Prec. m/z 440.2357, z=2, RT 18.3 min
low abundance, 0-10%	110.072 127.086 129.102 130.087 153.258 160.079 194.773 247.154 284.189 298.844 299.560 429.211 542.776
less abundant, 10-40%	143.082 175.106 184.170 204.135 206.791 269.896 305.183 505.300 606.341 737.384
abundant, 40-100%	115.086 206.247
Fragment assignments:
m/z 204.14: y2 +GK
m/z 305.18: y3 +T
m/z 505.30: y5 +SI
m/z 606.34: y6 +T
m/z 737.38: y7 +M
m/z 143.08: b2 +AA
m/z 129.10: y1-H2O
m/z 130.09: y1-NH3
m/z 115.09: a2
Top hit: AAMTSITGK
Chance of being right: 99%
PTMs: none | Formula: C36H66N10O13S | Calculated mass: 878.4532 Da | Protein: Thermosome subunit (PFDSM3638_09940, A0A5C0XS07) | Position in protein: 157-165 | Organism: Pyrococcus furiosus | Residues whose order the peaks leave open: S5-I6, G8-K9

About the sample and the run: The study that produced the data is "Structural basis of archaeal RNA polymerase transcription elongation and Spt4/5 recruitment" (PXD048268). The sample comes from Pyrococcus furiosus. Structure-function study of archaeal RNA polymerase and Spt4/5 in Pyrococcus furiosus. Affinity purification-mass spectrometry compared His-tagged RNA polymerase (rpoD-tagged strain) pulldowns with a His-tag-only control strain to identify interacting proteins, four replicates each. The proteins had been digested by trypsin. The mass spectrometer used for acquisition was Q Exactive HF.